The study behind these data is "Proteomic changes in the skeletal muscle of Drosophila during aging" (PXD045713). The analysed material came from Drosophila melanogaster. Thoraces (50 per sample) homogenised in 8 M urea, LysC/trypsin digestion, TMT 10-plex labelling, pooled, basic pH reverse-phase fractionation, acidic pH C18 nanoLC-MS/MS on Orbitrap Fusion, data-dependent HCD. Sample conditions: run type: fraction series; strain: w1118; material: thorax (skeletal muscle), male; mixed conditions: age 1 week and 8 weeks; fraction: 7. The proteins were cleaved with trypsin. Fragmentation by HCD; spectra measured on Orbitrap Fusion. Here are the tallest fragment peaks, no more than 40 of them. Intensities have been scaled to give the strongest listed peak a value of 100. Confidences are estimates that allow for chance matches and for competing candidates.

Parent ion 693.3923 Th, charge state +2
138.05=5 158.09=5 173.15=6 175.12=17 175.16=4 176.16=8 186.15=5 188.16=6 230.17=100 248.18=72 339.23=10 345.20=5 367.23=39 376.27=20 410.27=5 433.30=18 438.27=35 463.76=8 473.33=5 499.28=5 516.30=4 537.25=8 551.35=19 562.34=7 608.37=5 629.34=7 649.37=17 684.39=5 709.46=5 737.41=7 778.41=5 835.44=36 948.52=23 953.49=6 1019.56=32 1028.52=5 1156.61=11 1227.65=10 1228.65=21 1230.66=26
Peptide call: (tmt)-HAIGESEGK(tmt)
Estimated confidence: secure
Modified residues: a TMT 6/10/11-plex tag on the N-terminus and a TMT 6/10/11-plex tag on K9; Intensity explained: 61%; Bond coverage: 8 of 8; Measured neutral mass: 1384.770 Da
Assignments: intact tag at 230.17 | a(1) at 339.23 | b(1) at 367.23 | y(1) at 376.27 | a(2) at 410.27 | y(2) at 433.30 | b(2) at 438.27 | b(3) at 551.35 | y(3) at 562.34 | b(4) at 608.37 | y(4) at 649.37 | precursor-H2O^2 at 684.39 | b(5) at 737.41 | y(5) at 778.41 | y(6) at 835.44 | y(7) at 948.52 | b(7) at 953.49 | y(8) at 1019.56